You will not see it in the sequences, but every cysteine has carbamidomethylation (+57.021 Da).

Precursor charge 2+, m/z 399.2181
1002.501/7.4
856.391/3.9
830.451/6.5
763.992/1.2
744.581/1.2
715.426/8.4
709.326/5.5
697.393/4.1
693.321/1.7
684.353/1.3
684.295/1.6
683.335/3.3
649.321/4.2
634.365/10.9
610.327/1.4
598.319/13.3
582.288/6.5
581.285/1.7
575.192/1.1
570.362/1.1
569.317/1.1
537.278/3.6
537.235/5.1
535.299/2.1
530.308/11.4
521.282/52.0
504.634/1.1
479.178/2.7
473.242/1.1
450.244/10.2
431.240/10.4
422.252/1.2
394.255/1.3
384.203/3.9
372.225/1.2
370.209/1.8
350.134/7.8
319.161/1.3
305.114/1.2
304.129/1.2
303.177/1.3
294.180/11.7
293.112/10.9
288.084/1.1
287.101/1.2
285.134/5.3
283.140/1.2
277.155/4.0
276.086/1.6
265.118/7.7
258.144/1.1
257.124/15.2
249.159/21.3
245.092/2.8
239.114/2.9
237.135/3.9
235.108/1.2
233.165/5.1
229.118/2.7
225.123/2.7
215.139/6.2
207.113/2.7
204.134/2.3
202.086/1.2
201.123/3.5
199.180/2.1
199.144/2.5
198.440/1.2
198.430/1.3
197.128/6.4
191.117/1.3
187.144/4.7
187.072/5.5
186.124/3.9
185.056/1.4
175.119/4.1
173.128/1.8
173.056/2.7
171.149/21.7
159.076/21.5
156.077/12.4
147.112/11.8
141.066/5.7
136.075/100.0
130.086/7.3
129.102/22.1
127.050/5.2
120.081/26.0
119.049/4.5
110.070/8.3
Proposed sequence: YLAFAGR, probability 0.98
Modified residues: none; Chemical formula: C38H56N10O9; Explained intensity: 37%; Bond coverage: 5 of 6; Precursor neutral mass: 796.422 Da
Ion assignments: 175.12: y1, 303.18: y3, 450.24: y4, 521.28: y5, 634.37: y6, 277.16: b2, 249.16: a2, 120.08: immonium F, 136.08: immonium Y
Apparently also in the isolation window: DAYELGDDGKVHFK, 4+, precursor 399.19. Ions: 147.11: y1, 187.07: b2, 294.18: y2, 350.13: b3, 431.24: y3, 479.18: b4, 530.31: y4, 715.43: y6, 830.45: y7, 1002.50: y9

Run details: Sample source (organism): Schistosoma mansoni. Experimental condition: material: esophageal fragment of adult worm; time: adult, 45 days after mouse infection. Digestion: trypsin. Tandem mass spectra were obtained on Q Exactive HF.